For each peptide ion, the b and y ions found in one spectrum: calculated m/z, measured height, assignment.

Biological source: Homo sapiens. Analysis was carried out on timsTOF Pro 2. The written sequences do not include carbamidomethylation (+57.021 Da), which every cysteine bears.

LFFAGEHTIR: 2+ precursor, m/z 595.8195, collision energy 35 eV
[261.160,0.220] = b2
[288.203,0.163] = y2
[389.251,0.220] = y3
[408.228,0.284] = b3
[526.310,0.260] = y4
[655.352,0.248] = y5
[712.374,0.806] = y6
[783.411,1.000] = y7
[903.436,0.114] = b8
[930.479,0.685] = y8
[1077.548,0.270] = y9

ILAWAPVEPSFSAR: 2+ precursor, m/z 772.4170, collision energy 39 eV
[480.257,0.313] = y4
[484.292,0.733] = b4
[555.329,0.267] = b5
[664.341,0.489] = y6
[793.384,0.290] = y7
[892.452,0.281] = y8
[989.505,1.000] = y9
[1060.542,0.862] = y10
[1317.659,0.286] = y12

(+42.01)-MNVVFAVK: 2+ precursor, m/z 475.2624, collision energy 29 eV
[387.170,0.612] = b3
[464.287,1.000] = y4
[486.238,0.703] = b4
[563.355,0.697] = y5
[662.424,0.055] = y6
[776.466,0.552] = y7

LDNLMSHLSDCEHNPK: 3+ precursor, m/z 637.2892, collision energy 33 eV
[229.118,0.590] = b2
[343.161,0.569] = b3
[358.208,0.292] = y3
[406.192,0.974] = b7(2+)
[456.245,0.526] = b4
[495.267,0.713] = y4
[550.245,0.936] = y9(2+)
[618.775,0.287] = y10(2+)
[662.291,1.000] = y11(2+)
[674.318,0.484] = b6
[727.811,0.654] = y12(2+)
[784.341,0.314] = y6
[784.353,0.686] = y13(2+)
[811.377,0.319] = b7
[833.851,0.585] = b14(2+)
[841.375,0.649] = y14(2+)
[898.888,0.489] = y15(2+)
[899.368,0.277] = y7
[986.400,0.261] = y8
[1011.493,0.207] = b9
[1099.484,0.814] = y9
[1126.520,0.372] = b10
[1323.575,0.436] = y11

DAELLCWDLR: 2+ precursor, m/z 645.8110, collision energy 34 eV
[288.203,0.553] = y2
[316.114,0.196] = b3
[429.198,0.494] = b4
[589.309,1.000] = y4
[749.340,0.608] = y5
[862.424,0.625] = y6
[975.508,0.481] = y7

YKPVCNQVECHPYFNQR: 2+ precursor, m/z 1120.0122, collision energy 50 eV
[292.166,0.326] = b2
[417.220,0.289] = y3
[488.287,0.632] = b4
[564.289,0.778] = y4
[648.317,0.268] = b5
[727.352,0.243] = y5
[762.360,0.578] = b6
[824.405,0.975] = y6
[890.419,0.502] = b7
[961.464,0.096] = y7
[989.487,0.427] = b8
[1118.530,0.301] = b9
[1121.495,1.000] = y8
[1250.537,0.109] = y9
[1349.606,0.653] = y10
[1415.620,0.268] = b11
[1477.664,0.172] = y11
[1675.736,0.209] = b13

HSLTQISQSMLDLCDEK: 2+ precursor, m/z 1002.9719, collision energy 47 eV
[276.155,1.000] = y2
[439.230,0.579] = b4
[551.213,0.707] = y4
[567.289,0.669] = b5
[664.297,0.797] = y5
[680.373,0.895] = b6
[779.324,0.271] = y6
[892.408,0.368] = y7
[895.463,0.594] = b8
[1238.539,0.511] = y10

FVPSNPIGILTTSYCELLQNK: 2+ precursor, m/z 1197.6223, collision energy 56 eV
[247.144,0.404] = b2
[502.298,1.000] = y4
[545.272,0.769] = b5
[615.382,0.397] = y5
[642.325,0.545] = b6
[925.514,0.622] = b9
[1038.598,0.365] = b10
[1154.551,0.141] = y9
[1240.694,0.301] = b12

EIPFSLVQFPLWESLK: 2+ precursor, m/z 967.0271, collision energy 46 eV
[347.229,0.954] = y3
[476.271,0.750] = y4
[574.287,1.000] = b5
[662.351,0.064] = y5
[687.371,0.337] = b6
[775.435,0.384] = y6
[786.440,0.291] = b7
[872.488,0.477] = y7
[1019.556,0.570] = y8
[1147.615,0.692] = y9
[1158.619,0.169] = b10
[1246.683,0.494] = y10
[1359.767,0.401] = y11